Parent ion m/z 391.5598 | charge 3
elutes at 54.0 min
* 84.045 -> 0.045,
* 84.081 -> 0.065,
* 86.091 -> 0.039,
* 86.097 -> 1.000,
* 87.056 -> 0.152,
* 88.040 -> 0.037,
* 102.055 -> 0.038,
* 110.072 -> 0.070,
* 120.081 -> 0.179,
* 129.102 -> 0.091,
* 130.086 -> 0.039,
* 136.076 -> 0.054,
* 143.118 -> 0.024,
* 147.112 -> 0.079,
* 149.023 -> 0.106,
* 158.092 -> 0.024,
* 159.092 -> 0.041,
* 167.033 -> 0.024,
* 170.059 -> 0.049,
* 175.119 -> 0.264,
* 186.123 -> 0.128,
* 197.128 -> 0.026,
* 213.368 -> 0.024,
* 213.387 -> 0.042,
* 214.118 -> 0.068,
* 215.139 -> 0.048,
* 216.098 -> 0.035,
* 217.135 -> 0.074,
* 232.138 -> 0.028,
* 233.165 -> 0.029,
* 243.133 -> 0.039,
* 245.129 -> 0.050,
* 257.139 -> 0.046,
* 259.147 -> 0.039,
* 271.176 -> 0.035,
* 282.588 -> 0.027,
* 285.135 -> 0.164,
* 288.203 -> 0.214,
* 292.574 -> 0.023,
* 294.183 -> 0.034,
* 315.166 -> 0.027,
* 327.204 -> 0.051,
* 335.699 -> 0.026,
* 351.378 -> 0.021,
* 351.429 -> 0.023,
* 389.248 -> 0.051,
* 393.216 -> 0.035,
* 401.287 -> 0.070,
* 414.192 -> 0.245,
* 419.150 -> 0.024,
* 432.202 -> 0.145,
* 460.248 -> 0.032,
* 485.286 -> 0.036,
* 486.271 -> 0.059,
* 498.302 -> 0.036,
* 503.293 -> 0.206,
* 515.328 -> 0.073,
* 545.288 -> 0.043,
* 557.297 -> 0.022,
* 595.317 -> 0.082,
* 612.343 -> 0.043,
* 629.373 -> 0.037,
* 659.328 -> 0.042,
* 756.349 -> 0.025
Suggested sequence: NVLETINTLR
Confidence in the match: high, 99%
Modified residues: none; Elemental formula: C50H89N15O17; Precursor error: +1.3 ppm; Order not shown by the fragments: N1-V2, E4-T5
Peak labels: 175.119 = y1 | 288.203 = y2 | 389.248 = y3 | 503.293 = y4 | 214.118 = b2 | 327.204 = b3 | 557.297 = b5 | 158.092 = y1-17 | 271.176 = y2-17 | 485.286 = y4-18 | 486.271 = y4-17 | 87.056 = a1 | 186.123 = a2 | 197.128 = internal TI-18 | 215.139 = internal TI | 216.098 = internal NT | 243.133 = internal LE | 84.045 = imm(E-18) | 86.097 = imm(L/I) | 102.055 = imm(E)
Apparently also in the isolation window: HFFINNLLR (3+, m/z 391.89): 285.135 = b2 | 401.287 = y3 | 432.202 = b3 | 515.328 = y4 | 545.288 = b4 | 629.373 = y5 | 659.328 = b5

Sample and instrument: The sample material stems from Maribacter sp. MAR_2009_72. Proteolysis: trypsin. Fragmentation by HCD; spectra measured on Q Exactive HF.